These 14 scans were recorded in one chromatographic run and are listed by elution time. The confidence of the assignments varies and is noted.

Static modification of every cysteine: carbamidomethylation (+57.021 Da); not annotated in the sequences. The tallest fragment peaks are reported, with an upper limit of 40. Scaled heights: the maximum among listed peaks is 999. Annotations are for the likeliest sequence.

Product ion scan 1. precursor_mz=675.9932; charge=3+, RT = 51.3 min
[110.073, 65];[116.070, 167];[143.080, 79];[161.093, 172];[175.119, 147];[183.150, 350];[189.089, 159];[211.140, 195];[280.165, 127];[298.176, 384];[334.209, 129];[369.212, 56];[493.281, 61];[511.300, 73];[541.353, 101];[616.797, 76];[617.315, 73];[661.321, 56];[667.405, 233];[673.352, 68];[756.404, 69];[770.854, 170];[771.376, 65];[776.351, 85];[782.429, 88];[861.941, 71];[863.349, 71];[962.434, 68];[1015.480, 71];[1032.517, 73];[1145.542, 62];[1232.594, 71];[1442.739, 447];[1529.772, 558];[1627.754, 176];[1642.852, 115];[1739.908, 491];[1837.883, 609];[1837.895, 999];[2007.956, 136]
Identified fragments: a2 = 161.093 | y1 = 175.119 | b2 = 189.089 | internal PLS-18 = 280.165 | internal PLS = 298.176 | y6-98(2+) = 334.209 | internal SPLA = 369.212 | y4 = 541.353 | y11-98(2+) = 616.797 | internal PLAESY = 661.321 | y6-98 = 667.405 | y12-98(2+) = 673.352 | y13(2+) = 770.854 | y7-98 = 782.429 | y9-98 = 1032.517 | y11-98 = 1232.594 | y13-98 = 1442.739 | y14-98 = 1529.772 | y14 = 1627.754 | y15-98 = 1642.852 | y16-98 = 1739.908 | y16 = 1837.883
Candidate sequences:
1. STPLSPLAESYDGS(+79.97)PLRR (99%)
PTMs: phosphorylation on S14 | Calculated monoisotopic mass: 2024.9568 Da

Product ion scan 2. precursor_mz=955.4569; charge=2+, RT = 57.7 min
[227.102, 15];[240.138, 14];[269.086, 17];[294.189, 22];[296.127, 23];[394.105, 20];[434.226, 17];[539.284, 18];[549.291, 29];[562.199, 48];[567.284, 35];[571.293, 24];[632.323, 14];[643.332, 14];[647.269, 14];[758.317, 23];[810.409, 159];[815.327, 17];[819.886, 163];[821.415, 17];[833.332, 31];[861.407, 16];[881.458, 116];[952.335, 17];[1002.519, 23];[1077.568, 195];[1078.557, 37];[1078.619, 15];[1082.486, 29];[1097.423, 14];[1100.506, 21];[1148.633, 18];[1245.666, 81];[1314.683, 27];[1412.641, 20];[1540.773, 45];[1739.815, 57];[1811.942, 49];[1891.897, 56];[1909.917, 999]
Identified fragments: internal PE = 227.102 | internal PES(+79.97) = 394.105 | y10(2+) = 539.284 | b6-98 = 567.284 | y4 = 571.293 | y7 = 810.409 | b8-18 = 815.327 | y15(2+) = 819.886 | y16-98(2+) = 821.415 | b8 = 833.332 | y16-18(2+) = 861.407 | y8 = 881.458 | b11-98 = 1002.519 | y10 = 1077.568 | b11-18 = 1082.486 | b11 = 1100.506 | y12 = 1245.666 | y13-98 = 1314.683 | y13 = 1412.641 | y15-98 = 1540.773 | y16 = 1739.815 | precursor = 1909.917
Candidate sequences:
1. VATPES(+79.97)PAPVAPAANYFK (90%)
PTMs: phosphorylation on S6 | Calculated monoisotopic mass: 1908.9023 Da

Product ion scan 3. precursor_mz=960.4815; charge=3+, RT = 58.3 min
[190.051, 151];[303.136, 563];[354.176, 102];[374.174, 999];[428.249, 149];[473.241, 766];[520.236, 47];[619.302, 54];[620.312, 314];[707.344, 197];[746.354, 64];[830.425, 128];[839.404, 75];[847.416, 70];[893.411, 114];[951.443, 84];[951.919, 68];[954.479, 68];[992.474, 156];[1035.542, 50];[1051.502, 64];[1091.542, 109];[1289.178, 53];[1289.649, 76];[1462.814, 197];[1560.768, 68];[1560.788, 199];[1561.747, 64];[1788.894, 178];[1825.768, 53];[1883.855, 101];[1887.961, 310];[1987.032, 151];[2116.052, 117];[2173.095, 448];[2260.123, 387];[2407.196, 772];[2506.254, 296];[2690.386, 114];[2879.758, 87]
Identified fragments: b1 = 190.051 | b2 = 303.136 | b3 = 374.174 | y4 = 428.249 | b4 = 473.241 | b5 = 620.312 | b6 = 707.344 | b7-18 = 746.354 | y16(2+) = 830.425 | b8 = 893.411 | precursor-18(3+) = 954.479 | b9 = 992.474 | y10 = 1051.502 | b10 = 1091.542 | y15-98 = 1462.814 | y15 = 1560.788 | y17 = 1788.894 | y18 = 1887.961 | y19 = 1987.032 | y20 = 2116.052 | y21 = 2173.095 | y22 = 2260.123 | y23 = 2407.196 | y24 = 2506.254 | y26 = 2690.386
Candidate sequences:
1. (+42.01)-M(+15.99)LAVFSGEVVEVPAELVAAGSRT(+79.97)PSPK (65%)
2. (+42.01)-M(+15.99)LAVFSGEVVEVPAELVAAGS(+79.97)RTPSPK (30%)
The fragments leave the site open.

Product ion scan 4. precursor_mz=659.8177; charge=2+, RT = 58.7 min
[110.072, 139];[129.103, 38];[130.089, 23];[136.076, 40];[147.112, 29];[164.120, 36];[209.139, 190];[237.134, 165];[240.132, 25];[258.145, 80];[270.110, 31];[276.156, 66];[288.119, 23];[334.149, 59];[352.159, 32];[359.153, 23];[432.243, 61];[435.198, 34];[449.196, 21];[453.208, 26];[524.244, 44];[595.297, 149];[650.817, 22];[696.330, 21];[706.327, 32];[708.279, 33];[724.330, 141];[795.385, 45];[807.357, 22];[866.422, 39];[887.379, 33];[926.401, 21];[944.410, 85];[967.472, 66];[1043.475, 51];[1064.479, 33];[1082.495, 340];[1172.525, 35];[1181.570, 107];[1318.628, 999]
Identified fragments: Imm-H = 110.072 | y1-18 = 129.103 | y1-17 = 130.089 | Imm-Y = 136.076 | y1 = 147.112 | a2 = 209.139 | b2 = 237.134 | y2-18 = 258.145 | internal DTA-18 = 270.110 | y2 = 276.156 | internal DTA = 288.119 | b3-18 = 334.149 | b3 = 352.159 | internal DTAA = 359.153 | y4 = 432.243 | b4-18 = 435.198 | b4 = 453.208 | b5 = 524.244 | precursor-18(2+) = 650.817 | a7 = 696.330 | b7 = 724.330 | y7 = 795.385 | y8 = 866.422 | b8 = 887.379 | b9-18 = 926.401 | b9 = 944.410 | y9 = 967.472 | b10 = 1043.475 | y10-18 = 1064.479 | y10 = 1082.495 | b11 = 1172.525 | y11 = 1181.570 | precursor = 1318.628
Candidate sequences:
1. HVDTAAEYGVEK (99%)
PTMs: none | Calculated monoisotopic mass: 1317.6201 Da

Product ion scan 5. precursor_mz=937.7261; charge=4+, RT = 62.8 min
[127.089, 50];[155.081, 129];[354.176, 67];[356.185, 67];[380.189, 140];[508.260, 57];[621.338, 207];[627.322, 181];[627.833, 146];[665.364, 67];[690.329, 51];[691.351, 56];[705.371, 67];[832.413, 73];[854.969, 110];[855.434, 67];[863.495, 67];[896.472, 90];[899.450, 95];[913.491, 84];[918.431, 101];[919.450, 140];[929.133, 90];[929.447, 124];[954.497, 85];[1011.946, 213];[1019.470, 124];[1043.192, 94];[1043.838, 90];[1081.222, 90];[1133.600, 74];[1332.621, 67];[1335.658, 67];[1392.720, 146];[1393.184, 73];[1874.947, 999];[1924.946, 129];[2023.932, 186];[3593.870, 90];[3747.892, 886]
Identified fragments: b2 = 155.081 | internal PQQ = 354.176 | b4 = 380.189 | b5 = 508.260 | b6 = 621.338 | y11(2+) = 627.322 | y13-98(2+) = 705.371 | b16-17(2+) = 854.969 | y16-98(2+) = 855.434 | b16(2+) = 863.495 | y19(2+) = 1011.946 | y29(3+) = 1043.192 | y25-17(2+) = 1335.658 | y19-98 = 1924.946 | y33 = 3593.870 | precursor = 3747.892
Candidate sequences:
1. GPPQQINTKPPLLNNLGSASNVSS(+79.97)PIAVNSERPDR (35%)
2. GPPQQINTKPPLLNNLGSASNVS(+79.97)SPIAVNSERPDR (15%)
3. GPPQQINTKPPLLNNLGSASNVSSPIAVNS(+79.97)ERPDR (5%)
4. something unlisted (45%)
The fragments leave the site open.

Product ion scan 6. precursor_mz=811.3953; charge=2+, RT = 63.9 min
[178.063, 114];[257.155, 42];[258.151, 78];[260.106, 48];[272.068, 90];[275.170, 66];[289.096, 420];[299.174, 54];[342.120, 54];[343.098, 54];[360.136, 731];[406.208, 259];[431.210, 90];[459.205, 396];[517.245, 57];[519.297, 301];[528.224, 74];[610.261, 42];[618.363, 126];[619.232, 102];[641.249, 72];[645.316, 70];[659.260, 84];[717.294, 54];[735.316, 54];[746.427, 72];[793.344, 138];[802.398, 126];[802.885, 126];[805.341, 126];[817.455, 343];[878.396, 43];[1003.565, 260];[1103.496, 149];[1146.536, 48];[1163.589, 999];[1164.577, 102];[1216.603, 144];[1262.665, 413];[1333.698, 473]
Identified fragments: internal VC = 260.106 | b2-17 = 272.068 | y2 = 275.170 | b2 = 289.096 | internal QAV = 299.174 | b3-18 = 342.120 | b3 = 360.136 | y3 = 406.208 | a4 = 431.210 | b4 = 459.205 | y4 = 519.297 | y5 = 618.363 | b5 = 619.232 | y6 = 746.427 | precursor-18(2+) = 802.398 | precursor-17(2+) = 802.885 | b7 = 805.341 | y7 = 817.455 | y9 = 1003.565 | b10 = 1103.496 | y10 = 1163.589 | b11 = 1216.603 | y11 = 1262.665 | y12 = 1333.698
Candidate sequences:
1. CQAVCSVAQVIMQK (99%)
PTMs: only the fixed ones | Calculated monoisotopic mass: 1620.7786 Da

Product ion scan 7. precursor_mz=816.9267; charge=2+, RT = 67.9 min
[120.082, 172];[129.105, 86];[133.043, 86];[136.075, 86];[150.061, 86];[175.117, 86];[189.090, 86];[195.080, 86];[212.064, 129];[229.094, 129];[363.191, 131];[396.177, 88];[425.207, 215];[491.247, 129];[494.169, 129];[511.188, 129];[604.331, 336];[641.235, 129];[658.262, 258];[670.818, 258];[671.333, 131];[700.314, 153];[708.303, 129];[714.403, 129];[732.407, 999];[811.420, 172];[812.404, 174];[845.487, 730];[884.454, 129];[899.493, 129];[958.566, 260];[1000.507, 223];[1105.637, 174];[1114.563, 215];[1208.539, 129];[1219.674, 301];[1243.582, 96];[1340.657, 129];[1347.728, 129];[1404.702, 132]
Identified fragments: Imm-F = 120.082 | y1 = 175.117 | b2-17 = 212.064 | b2 = 229.094 | b5-17 = 511.188 | y5 = 604.331 | b6-17 = 658.262 | y6-18 = 714.403 | y6 = 732.407 | y7 = 845.487 | y8 = 958.566 | y9 = 1105.637 | y10 = 1219.674 | y11 = 1347.728
Candidate sequences:
1. NNGQNFLIQLQTSR (99%)
PTMs: none | Calculated monoisotopic mass: 1631.8380 Da

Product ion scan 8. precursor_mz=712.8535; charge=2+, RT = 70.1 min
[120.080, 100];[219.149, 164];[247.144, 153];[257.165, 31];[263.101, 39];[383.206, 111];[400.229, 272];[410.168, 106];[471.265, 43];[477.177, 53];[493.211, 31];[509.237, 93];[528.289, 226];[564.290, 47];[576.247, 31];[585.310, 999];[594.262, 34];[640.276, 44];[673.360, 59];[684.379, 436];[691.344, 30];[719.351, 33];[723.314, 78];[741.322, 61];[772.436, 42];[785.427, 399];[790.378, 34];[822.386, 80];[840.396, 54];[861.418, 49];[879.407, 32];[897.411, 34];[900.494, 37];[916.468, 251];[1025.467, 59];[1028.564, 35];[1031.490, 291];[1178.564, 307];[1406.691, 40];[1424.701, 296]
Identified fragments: Imm-F = 120.080 | a2 = 219.149 | b2 = 247.144 | internal FD = 263.101 | y4-17 = 383.206 | y4 = 400.229 | internal FFD = 410.168 | y5 = 471.265 | b4 = 509.237 | y6 = 528.289 | y7 = 585.310 | b5 = 640.276 | y8 = 684.379 | b6-18 = 723.314 | b6 = 741.322 | y9 = 785.427 | b7-18 = 822.386 | b7 = 840.396 | b8-18 = 879.407 | b8 = 897.411 | y10 = 916.468 | b10 = 1025.467 | y11 = 1031.490 | y12 = 1178.564 | precursor = 1424.701
Candidate sequences:
1. VFFDMTVGGAPAGR (99%)
PTMs: none | Calculated monoisotopic mass: 1423.6918 Da

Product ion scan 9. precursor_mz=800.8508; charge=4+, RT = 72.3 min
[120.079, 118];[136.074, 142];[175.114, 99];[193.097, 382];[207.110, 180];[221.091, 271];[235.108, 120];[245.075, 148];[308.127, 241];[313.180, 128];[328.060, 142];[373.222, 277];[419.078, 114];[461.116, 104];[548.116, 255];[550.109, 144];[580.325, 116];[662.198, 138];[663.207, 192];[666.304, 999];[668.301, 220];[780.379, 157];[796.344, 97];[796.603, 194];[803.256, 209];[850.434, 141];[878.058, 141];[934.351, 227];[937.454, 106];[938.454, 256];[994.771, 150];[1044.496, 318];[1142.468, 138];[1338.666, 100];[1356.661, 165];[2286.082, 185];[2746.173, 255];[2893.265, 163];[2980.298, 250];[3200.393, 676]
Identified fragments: Imm-F = 120.079 | Imm-Y = 136.074 | a2 = 193.097 | b2 = 221.091 | b3 = 308.127 | y3 = 373.222 | internal DDDD = 461.116 | precursor-18(4+) = 796.344 | precursor-17(4+) = 796.603 | y10-98 = 1044.496 | y10 = 1142.468 | y13-98 = 1356.661 | y21 = 2286.082 | y25 = 2746.173 | y26 = 2893.265 | y27 = 2980.298 | precursor = 3200.393
Candidate sequences:
1. GYSFDDDDPFGTGPFKPSKPSTETSS(+79.97)PTR (55%)
2. GYSFDDDDPFGTGPFKPSKPSTETS(+79.97)SPTR (15%)
3. GYSFDDDDPFGTGPFKPSKPSTET(+79.97)SSPTR (10%)
4. GYSFDDDDPFGTGPFKPSKPST(+79.97)ETSSPTR (5%)
5. something unlisted (15%)
The fragments leave the site open.

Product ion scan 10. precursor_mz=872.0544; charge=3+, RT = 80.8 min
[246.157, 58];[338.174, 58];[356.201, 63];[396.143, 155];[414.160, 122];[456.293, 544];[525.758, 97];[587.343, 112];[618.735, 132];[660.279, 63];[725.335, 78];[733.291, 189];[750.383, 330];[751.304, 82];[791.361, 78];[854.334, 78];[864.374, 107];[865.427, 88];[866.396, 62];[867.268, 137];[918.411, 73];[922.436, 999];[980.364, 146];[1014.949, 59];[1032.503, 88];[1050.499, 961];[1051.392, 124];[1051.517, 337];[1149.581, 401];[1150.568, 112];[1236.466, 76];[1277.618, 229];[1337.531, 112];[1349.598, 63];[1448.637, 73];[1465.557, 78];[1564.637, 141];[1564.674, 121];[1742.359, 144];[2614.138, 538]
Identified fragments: y2 = 246.157 | b5-98 = 414.160 | y4 = 456.293 | y9(2+) = 525.758 | y5 = 587.343 | y6 = 750.383 | y7 = 865.427 | precursor-17(3+) = 866.396 | b8 = 867.268 | y8 = 922.436 | b9 = 980.364 | y9-18 = 1032.503 | y9 = 1050.499 | b10 = 1051.392 | y10 = 1149.581 | b12 = 1236.466 | y11 = 1277.618 | b13 = 1337.531 | b14 = 1465.557 | b15 = 1564.637 | precursor = 2614.138
Candidate sequences:
1. AGDST(+79.97)PEELANATQVQGDYMPIAR (65%)
2. AGDS(+79.97)TPEELANATQVQGDYMPIAR (35%)
The fragments leave the site open.

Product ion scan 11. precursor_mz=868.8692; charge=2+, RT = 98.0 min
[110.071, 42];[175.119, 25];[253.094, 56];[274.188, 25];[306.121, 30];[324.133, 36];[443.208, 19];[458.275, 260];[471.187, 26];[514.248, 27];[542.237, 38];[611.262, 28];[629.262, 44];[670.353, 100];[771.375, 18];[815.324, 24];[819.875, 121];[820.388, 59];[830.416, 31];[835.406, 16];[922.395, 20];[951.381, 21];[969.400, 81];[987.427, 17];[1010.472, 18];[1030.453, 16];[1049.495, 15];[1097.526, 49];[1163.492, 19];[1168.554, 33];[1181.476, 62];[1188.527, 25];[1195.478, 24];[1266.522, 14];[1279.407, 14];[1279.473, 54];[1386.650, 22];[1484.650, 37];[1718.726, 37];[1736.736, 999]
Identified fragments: Imm-H = 110.071 | y1 = 175.119 | b2 = 253.094 | y2 = 274.188 | b3-18 = 306.121 | b3 = 324.133 | y4 = 458.275 | b5 = 542.237 | b6-18 = 611.262 | b6 = 629.262 | y6 = 670.353 | b8 = 815.324 | precursor-98(2+) = 819.875 | y8 = 922.395 | b10-98 = 969.400 | y10-98 = 1010.472 | y11-98 = 1097.526 | y12-98 = 1168.554 | b12-98 = 1181.476 | y11 = 1195.478 | y12 = 1266.522 | b12 = 1279.473 | y14-98 = 1386.650 | y14 = 1484.650 | precursor = 1736.736
Candidate sequences:
1. HDAFASGEAT(+79.97)PDPSVR (99%)
PTMs: phosphorylation on T10 | Calculated monoisotopic mass: 1735.7203 Da

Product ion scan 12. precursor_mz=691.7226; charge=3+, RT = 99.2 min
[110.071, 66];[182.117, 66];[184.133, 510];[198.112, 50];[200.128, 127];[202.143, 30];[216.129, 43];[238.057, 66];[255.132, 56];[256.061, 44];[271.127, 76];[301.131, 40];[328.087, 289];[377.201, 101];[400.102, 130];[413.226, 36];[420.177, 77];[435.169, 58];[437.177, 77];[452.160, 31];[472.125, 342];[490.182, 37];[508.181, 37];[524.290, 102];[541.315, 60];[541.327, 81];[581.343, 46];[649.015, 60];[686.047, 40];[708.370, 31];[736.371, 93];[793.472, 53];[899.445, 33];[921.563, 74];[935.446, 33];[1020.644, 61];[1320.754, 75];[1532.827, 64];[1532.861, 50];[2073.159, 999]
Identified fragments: Imm-H = 110.071 | b6(2+) = 377.201 | b4-17 = 524.290 | b4 = 541.315 | y5 = 581.343 | precursor-17(3+) = 686.047 | b6-17 = 736.371 | b7-17 = 899.445 | y8 = 921.563 | y9 = 1020.644 | y11 = 1320.754 | y13 = 1532.827 | precursor = 2073.159
Candidate sequences:
1. RIRDPDYHVALRPHLSK (90%)
PTMs: none | Calculated monoisotopic mass: 2072.1392 Da

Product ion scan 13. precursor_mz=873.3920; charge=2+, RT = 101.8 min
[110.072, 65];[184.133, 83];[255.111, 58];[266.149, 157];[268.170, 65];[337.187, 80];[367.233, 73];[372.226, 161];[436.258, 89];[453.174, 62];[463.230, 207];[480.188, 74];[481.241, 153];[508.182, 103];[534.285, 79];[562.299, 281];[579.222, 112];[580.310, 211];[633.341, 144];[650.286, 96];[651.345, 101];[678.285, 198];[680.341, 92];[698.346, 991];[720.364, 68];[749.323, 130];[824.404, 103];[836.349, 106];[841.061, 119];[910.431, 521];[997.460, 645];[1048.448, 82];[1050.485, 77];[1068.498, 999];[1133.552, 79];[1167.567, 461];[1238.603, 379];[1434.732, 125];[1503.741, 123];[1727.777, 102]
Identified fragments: internal PVAV = 367.233 | y4 = 372.226 | a5 = 480.188 | b6-98 = 481.241 | b5 = 508.182 | b6 = 579.222 | b7-98 = 580.310 | b8-98 = 651.345 | b7 = 678.285 | y8-18 = 680.341 | y8 = 698.346 | b8 = 749.323 | precursor-98(2+) = 824.404 | b9 = 836.349 | y10 = 910.431 | y11 = 997.460 | b11 = 1048.448 | y12-18 = 1050.485 | y12 = 1068.498 | y13 = 1167.567 | y14 = 1238.603 | y16 = 1434.732 | y17-98 = 1503.741
Candidate sequences:
1. GSS(+79.97)PVAVASPDPGGDAGPK (80%)
2. GS(+79.97)SPVAVASPDPGGDAGPK (20%)
The fragments leave the site open.

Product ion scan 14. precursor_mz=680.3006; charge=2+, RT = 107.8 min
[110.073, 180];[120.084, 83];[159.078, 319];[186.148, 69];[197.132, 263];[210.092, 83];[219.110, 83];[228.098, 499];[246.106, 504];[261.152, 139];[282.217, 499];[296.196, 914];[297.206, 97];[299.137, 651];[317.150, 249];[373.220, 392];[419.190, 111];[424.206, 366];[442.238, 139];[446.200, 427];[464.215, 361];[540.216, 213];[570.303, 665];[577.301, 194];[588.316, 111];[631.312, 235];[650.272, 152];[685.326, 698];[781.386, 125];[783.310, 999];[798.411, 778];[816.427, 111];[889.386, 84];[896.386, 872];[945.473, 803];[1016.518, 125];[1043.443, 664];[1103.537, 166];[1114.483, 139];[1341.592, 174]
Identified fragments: Imm-F = 120.084 | b2 = 159.078 | b3-18 = 228.098 | b3 = 246.106 | b4-18 = 299.137 | b4 = 317.150 | y3 = 373.220 | y4-98 = 442.238 | b5-18 = 446.200 | b5 = 464.215 | y4 = 540.216 | y5-98 = 570.303 | b6 = 577.301 | precursor-98(2+) = 631.312 | y5-18 = 650.272 | y6-98 = 685.326 | y6 = 783.310 | y7-98 = 798.411 | y7 = 896.386 | y8-98 = 945.473 | y9-98 = 1016.518 | y8 = 1043.443 | y10-98 = 1103.537 | y9 = 1114.483
Candidate sequences:
1. TGSAFIDQS(+79.97)PTR (98%)
PTMs: phosphorylation on S9 | Calculated monoisotopic mass: 1358.5868 Da

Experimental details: The sample: organism: Hordeum vulgare; strain: Golden Promise; material: embryo; extract: phosphopeptide enrichment (HAMMOC, titania). Protease: trypsin. Run on TripleTOF 5600.